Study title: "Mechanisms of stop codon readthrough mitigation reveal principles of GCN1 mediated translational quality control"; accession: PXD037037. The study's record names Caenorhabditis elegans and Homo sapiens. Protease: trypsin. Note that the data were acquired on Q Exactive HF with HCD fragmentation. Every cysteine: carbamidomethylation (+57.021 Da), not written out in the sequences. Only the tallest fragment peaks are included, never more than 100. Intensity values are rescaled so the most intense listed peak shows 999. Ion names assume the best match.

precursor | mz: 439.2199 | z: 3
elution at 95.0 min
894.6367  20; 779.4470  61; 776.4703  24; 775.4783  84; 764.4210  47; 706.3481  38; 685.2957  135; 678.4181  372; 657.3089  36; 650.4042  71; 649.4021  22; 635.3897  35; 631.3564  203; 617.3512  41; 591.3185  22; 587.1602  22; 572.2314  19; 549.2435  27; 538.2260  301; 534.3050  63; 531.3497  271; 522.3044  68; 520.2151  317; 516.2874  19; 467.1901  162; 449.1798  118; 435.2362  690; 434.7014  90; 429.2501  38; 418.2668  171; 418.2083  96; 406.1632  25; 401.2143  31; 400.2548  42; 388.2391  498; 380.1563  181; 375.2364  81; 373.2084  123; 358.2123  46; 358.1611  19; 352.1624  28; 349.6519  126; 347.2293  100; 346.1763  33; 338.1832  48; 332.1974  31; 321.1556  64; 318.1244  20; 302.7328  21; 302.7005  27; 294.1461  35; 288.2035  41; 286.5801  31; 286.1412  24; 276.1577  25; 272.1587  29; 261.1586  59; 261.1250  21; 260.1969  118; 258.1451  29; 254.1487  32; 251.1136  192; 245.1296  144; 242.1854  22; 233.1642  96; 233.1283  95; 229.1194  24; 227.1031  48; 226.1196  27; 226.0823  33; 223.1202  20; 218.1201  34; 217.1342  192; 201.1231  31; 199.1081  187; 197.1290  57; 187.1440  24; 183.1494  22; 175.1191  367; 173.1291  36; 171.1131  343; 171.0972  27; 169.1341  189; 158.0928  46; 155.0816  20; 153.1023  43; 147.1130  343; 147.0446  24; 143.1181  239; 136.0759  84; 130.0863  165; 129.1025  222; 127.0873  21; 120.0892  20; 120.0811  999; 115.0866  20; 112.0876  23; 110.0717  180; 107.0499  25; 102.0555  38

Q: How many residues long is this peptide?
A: 11 residues.

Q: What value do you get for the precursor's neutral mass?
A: The expression (m/z − 1.00728) × 3 evaluates to 1314.638 Da.

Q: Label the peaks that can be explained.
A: y1 = 175.1191, y2 = 338.1832, y3 = 435.2362, y3²⁺ = 218.1201, y4 = 534.3050, y5 = 631.3564, b2 = 251.1136, b3 = 380.1563, b4 = 467.1901, b5 = 538.2260, b6 = 685.2957, y1-NH3 = 158.0928, y2-NH3 = 321.1556, y3-NH3 = 418.2083, b4-H2O = 449.1798, b5-H2O = 520.2151, a2 = 223.1202, a3 = 352.1624, PV-CO internal = 169.1341, PV internal = 197.1290, FP-CO internal = 217.1342, PY-CO internal = 233.1283, FP internal = 245.1296, PY internal = 261.1250, immonium E = 102.0555, immonium H = 110.0717, immonium R-NH3 = 112.0876, immonium F = 120.0811, immonium Y = 136.0759

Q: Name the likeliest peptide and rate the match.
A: (+42.01)-AHESAFPVPYR
Certainty: 0.99
Competing matches: n/a
Another precursor seems to contribute: TPFLASLK [z=2] - y1 = 147.1130, b2 = 199.1081, y2 = 260.1969, b3 = 346.1763, y3 = 347.2293, y4 = 418.2668, y5 = 531.3497, y6 = 678.4181